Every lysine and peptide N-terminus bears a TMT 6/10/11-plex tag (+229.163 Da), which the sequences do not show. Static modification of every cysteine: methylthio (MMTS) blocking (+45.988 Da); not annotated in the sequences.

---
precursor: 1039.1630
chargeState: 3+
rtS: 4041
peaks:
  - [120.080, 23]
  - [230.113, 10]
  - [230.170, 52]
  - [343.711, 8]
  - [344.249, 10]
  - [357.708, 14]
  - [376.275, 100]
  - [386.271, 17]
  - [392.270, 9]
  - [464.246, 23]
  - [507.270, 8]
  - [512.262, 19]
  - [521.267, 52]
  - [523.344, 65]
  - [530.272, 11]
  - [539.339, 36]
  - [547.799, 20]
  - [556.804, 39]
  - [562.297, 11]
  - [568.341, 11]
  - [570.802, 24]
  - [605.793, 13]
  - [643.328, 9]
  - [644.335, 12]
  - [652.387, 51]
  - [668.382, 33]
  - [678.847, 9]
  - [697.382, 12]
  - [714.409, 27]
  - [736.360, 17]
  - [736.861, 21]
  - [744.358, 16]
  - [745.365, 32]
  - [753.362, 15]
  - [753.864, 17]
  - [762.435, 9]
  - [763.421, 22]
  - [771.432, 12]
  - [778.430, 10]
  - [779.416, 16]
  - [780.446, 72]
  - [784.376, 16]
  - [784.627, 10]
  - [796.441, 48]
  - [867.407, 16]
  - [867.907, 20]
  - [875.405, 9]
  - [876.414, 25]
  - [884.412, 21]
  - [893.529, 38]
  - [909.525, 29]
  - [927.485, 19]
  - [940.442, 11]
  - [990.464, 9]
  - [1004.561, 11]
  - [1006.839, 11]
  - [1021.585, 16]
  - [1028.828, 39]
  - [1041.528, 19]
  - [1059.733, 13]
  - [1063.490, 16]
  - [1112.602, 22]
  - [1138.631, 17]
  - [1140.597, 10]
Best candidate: RAGAEGSS(ph)NVFSMFDQTQIQEFK
Estimated probability: 65%
Close rivals: RAGAEGS(ph)SNVFSMFDQTQIQEFK (prob. 25%)
The doubt is over which residue is modified.
Protein match: Myosin regulatory light chain 11 (Myl11, P97457); Location: 9-31; Neutral mass: 3114.467 Da
Identified fragments for the first candidate: 120.080 [imm. F] | 230.113 [int(QT)] | 230.170 [whole tag] | 357.708 [b5++] | 376.275 [y1+] | 386.271 [b1+] | 464.246 [b8-H3PO4++] | 521.267 [b9-H3PO4++] | 523.344 [y2+] | 568.341 [b4-NH3+] | 570.802 [b10-H3PO4++] | 644.335 [b11-H3PO4++] | 652.387 [y3+] | 697.382 [b5-NH3+] | 714.409 [b5+] | 762.435 [y4-H2O+] | 763.421 [y4-NH3+] | 771.432 [b6+] | 780.446 [y4+] | 884.412 [b15-H3PO4++] | 893.529 [y5+] | 927.485 [b8-H3PO4+] | 1004.561 [y6-NH3+] | 1021.585 [y6+] | 1041.528 [b9-H3PO4+] | 1140.597 [b10-H3PO4+]

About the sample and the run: The origin of the sample is Mus musculus. Experimental condition: strain: C57BL/6J; material: quadriceps muscle; extract: TiO2 phosphopeptide enrichment (acetyl-lysine flow-through); sex: male; mixed groups: young, aged, aged + Corylin, pooled reference. Protein digestion was performed with trypsin. Analysis was carried out on Orbitrap Fusion Lumos.